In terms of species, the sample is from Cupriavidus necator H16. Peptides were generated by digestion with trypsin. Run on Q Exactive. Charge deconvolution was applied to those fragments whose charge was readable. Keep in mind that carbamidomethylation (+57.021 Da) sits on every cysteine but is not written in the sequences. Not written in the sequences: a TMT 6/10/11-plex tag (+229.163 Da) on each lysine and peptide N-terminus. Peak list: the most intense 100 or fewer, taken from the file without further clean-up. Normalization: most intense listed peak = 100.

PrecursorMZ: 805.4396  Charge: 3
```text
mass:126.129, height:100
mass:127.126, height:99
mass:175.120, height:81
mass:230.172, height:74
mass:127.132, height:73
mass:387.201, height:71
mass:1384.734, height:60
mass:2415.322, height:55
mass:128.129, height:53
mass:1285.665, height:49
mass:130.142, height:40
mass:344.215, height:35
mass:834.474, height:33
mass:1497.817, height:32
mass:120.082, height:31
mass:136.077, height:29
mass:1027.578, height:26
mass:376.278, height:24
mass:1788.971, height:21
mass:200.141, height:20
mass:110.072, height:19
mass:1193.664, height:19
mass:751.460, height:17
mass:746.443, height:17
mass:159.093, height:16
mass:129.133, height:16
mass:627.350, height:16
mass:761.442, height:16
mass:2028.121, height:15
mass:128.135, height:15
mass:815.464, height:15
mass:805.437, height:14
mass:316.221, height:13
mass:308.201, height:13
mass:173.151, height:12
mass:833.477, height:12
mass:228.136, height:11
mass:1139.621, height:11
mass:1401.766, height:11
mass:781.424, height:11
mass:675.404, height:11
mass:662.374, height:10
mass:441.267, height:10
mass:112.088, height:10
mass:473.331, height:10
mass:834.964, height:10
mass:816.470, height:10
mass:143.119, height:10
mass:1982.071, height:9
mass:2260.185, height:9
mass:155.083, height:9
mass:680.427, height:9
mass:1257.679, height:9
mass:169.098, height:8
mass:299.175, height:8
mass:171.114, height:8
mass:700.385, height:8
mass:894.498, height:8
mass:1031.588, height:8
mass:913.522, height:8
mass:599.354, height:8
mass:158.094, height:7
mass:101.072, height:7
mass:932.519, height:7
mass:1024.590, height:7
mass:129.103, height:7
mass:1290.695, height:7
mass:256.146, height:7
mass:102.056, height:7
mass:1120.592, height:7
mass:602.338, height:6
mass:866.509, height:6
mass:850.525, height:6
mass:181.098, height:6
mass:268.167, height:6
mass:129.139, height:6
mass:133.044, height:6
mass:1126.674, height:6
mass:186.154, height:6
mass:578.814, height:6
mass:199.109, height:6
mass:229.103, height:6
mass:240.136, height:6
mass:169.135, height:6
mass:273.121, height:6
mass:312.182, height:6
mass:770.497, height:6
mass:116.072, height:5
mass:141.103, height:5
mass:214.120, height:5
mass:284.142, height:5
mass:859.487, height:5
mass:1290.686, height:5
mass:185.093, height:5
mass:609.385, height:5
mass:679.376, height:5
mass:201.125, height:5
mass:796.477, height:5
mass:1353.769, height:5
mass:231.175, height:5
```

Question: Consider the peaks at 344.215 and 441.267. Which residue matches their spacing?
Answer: For a gap of 97.052, the match is proline (P), with residue mass 97.053.

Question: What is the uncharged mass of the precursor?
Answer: It is 2413.297 Da, since (m/z − 1.00728) × 3 gives that value.

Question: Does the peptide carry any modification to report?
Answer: No, there is none to report.

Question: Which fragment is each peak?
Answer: tag reporter (126.129); tag reporter (127.126); y1 (175.120); whole tag (230.172); tag reporter (127.132); y3 (387.201); tag reporter (128.129); tag reporter (130.142); b1 (344.215); imm. F (120.082); imm. W (159.093); tag reporter (129.133); b3 (627.350); b13 (2028.121); tag reporter (128.135); a1 (316.221); b5 (781.424); b2 (441.267); imm. R-NH3 (112.088); a3 (599.354); y1-NH3 (158.094); imm. Q (101.072); int(PGI) (268.167); tag reporter (129.139); y2-NH3 (273.121); y5 (859.487); whole tag iso1 (231.175)

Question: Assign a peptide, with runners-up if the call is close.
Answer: NPWPGIFQTVWKDPDR
Certainty: confident

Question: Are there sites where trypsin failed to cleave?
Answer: Number missed: 1, directly after K12.

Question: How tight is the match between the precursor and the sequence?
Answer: Calculated m/z: 805.4389; error: +0.9 ppm.